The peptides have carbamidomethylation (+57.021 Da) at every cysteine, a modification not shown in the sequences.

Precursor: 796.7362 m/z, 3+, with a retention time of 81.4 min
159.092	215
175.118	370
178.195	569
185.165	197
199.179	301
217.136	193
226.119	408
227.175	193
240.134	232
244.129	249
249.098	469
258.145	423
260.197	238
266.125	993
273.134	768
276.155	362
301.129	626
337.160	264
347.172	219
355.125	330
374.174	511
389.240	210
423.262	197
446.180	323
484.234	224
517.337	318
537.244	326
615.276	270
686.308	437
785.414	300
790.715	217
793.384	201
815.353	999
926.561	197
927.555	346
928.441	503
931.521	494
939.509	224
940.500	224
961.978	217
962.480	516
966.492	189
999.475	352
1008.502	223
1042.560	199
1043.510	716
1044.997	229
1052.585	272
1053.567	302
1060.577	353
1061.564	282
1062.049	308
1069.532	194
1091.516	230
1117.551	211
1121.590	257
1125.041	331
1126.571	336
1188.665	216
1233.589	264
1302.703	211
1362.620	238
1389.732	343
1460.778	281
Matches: {"HQAFMAELASNKEWLDKIEK": "firm"}
Mass error: -3.2 ppm; Backbone bonds with an ion: 15 of 19; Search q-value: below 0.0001; Protein match: Spectrin beta chain, non-erythrocytic 1 (SPTBN1, Q01082); Residues: 1316-1335; Observed mass: 2387.187 Da; Stretches of unproven order: H1-Q2, W14-D16, E19-K20
Fragment ions: 815.353 = b7, 266.125 = b2, 928.441 = b8, 931.521 = y7, 249.098 = b2-NH3, 686.308 = b6, 258.145 = y2-H2O, 276.155 = y2, 1060.577 = y8, 999.475 = b9, 1389.732 = y11, 517.337 = y4, 1062.049 = y18^2+, 1460.778 = y12, 615.276 = b5, 337.160 = b3, 244.129 = int DK, 484.234 = b4, 347.172 = int QAF, 1188.665 = y9, 159.092 = Imm-W, 1117.551 = y19-NH3^2+, 1302.703 = y10, 389.240 = y3, 1042.560 = y8-H2O

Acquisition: Sample: Homo sapiens. The sample: material: retinal pigment epithelium, organelle-enriched fraction; clinical group: early AMD (Minnesota Grading System stage 2). The protease used was trypsin. Acquisition instrument: Orbitrap Fusion Lumos.